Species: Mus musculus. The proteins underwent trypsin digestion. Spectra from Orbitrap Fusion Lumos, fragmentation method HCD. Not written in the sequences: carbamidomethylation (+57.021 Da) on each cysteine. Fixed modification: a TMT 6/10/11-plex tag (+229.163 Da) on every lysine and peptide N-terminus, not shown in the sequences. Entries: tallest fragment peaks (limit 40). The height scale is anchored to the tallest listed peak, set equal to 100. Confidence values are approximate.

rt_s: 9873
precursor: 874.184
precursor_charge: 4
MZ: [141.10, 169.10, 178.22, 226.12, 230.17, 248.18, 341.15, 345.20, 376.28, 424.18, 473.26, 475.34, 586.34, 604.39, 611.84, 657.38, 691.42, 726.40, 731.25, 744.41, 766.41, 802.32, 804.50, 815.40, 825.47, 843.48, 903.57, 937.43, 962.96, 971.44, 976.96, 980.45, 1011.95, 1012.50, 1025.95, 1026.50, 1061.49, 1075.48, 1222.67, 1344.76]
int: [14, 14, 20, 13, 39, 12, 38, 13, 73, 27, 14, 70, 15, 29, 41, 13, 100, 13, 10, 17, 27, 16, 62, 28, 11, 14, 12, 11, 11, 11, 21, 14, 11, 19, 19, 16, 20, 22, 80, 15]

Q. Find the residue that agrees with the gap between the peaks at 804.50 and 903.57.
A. Taking the difference yields 99.07, in agreement with valine (V), residue mass 99.07.

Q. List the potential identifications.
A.
1. DQLASVPRGS(ph)PPDCTCVPAGDTVISEVK (confident, 99%)

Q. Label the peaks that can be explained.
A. 376.28 -> y1 | 475.34 -> y2 | 604.39 -> y3 | 691.42 -> y4 | 804.50 -> y5 | 903.57 -> y6 | 1344.76 -> y11 | 345.20 -> b1 | 473.26 -> b2 | 586.34 -> b3 | 657.38 -> b4 | 744.41 -> b5 | 843.48 -> b6 | 815.40 -> b13 2+ | 1025.95 -> b16 2+ | 1075.48 -> b17 2+ | 726.40 -> b5-H2O | 825.47 -> b6-H2O | 1222.67 -> b10-H3PO4 | 611.84 -> b10-H3PO4 2+ | 766.41 -> b13-H3PO4 2+ | 976.96 -> b16-H3PO4 2+ | 1026.50 -> b17-H3PO4 2+ | 141.10 -> PA-CO internal | 169.10 -> PA internal | 226.12 -> PAG internal | 341.15 -> PAGD internal | 731.25 -> PPDCTC internal | 230.17 -> tag ion

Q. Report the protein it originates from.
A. Microtubule-actin cross-linking factor 1, isoforms 6/7 (Macf1, Q69ZZ9), residues 403 to 430.